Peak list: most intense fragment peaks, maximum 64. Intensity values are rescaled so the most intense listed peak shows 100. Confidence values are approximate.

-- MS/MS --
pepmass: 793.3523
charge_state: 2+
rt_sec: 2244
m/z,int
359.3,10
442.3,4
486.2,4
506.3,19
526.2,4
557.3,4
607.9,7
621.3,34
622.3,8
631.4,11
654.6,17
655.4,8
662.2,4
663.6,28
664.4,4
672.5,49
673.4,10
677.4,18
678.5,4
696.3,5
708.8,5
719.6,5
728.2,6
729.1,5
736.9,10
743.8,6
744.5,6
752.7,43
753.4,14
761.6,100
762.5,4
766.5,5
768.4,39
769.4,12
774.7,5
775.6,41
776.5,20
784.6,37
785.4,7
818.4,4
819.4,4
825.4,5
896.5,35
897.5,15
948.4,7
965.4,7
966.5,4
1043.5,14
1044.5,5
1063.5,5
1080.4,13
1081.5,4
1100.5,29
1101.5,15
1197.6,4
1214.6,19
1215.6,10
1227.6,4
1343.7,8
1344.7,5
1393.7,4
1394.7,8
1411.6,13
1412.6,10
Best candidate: LEENGM(+15.99)QFDM(+15.99)LAR [very strong]
Molecular formula: C65H104N18O24S2 | Theoretical neutral mass: 1584.6912 Da | Cleavages seen: 11 of 12 | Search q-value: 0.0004 | Precursor neutral mass: 1584.690 Da | Order not fixed by the main ion series: L11-A12
Annotation:
y3	359.3
b4	486.2
y4	506.3
b5-17	526.2
y10(2+)	607.9
y5	621.3
y5 M+1	622.3
y11(2+)	672.5
y12(2+)	736.9
y6	768.4
y6 M+1	769.4
parent-18(2+)	784.6
b7	818.4
y7	896.5
y7 M+1	897.5
b8-17	948.4
b8	965.4
b8 M+1	966.5
y8	1043.5
y8 M+1	1044.5
b9-17	1063.5
b9	1080.4
b9 M+1	1081.5
y9	1100.5
y9 M+1	1101.5
y10-17	1197.6
y10	1214.6
y10 M+1	1215.6
b10	1227.6
y11	1343.7
y11 M+1	1344.7
b12-18	1393.7
b12	1411.6
b12 M+1	1412.6

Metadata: Protease: trypsin. Instrument = LTQ Orbitrap Velos; fragmentation = CID. Fragment m/z values are accurate only to about 0.5.